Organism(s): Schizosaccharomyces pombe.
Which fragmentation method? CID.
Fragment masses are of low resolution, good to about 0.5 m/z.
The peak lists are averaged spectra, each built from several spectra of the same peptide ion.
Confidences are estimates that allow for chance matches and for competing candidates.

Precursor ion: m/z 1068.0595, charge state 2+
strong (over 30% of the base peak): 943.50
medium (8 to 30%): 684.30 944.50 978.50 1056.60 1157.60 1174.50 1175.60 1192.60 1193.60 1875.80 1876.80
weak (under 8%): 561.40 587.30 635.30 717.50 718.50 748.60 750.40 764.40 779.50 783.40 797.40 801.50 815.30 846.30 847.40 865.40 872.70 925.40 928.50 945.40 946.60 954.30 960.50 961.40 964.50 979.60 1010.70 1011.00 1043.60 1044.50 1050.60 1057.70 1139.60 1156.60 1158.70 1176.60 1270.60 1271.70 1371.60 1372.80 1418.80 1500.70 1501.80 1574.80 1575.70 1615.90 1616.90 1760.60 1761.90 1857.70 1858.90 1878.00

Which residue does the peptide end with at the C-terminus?
K = lysine.

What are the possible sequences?
DIYKDETLTIPEGVSVDIK (confident)

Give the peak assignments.
y5+ 561.40 | y7+ 717.50 | y9+ 943.50 | y10+ 1056.60 | y11+ 1157.60 | y12+ 1270.60 | y14+ 1500.70 | y15+ 1615.90 | y18++ 1010.70 | b5+ 635.30 | b6+ 764.40 | b7+ 865.40 | b8+ 978.50 | b10+ 1192.60 | b12+ 1418.80 | b14+ 1574.80 | b17+ 1875.80 | y9-H2O+ 925.40 | y11-H2O+ 1139.60 | b7-H2O+ 847.40 | b8-H2O+ 960.50 | b10-H2O+ 1174.50 | y7+ iso1 718.50 | y9+ iso1 944.50 | b8+ iso1 979.60 | y10+ iso1 1057.70 | y11+ iso1 1158.70 | b10+ iso1 1193.60 | y14+ iso1 1501.80 | b14+ iso1 1575.70 | y15+ iso1 1616.90 | b17+ iso1 1876.80

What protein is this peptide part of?
Large ribosomal subunit protein uL6B (rpl902, O74905), residues 4 to 22.

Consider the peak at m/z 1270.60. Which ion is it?
m/z: 1270.60 | Ion: y12+ | Description: the last 12 residues (LTIPEGVSVDIK), charge 1+

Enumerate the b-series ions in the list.
b5, b6, b7, b8, b10, b12, b14 and b17.

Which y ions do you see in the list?
y5, y7, y9, y10, y11, y12, y14, y15 and y18.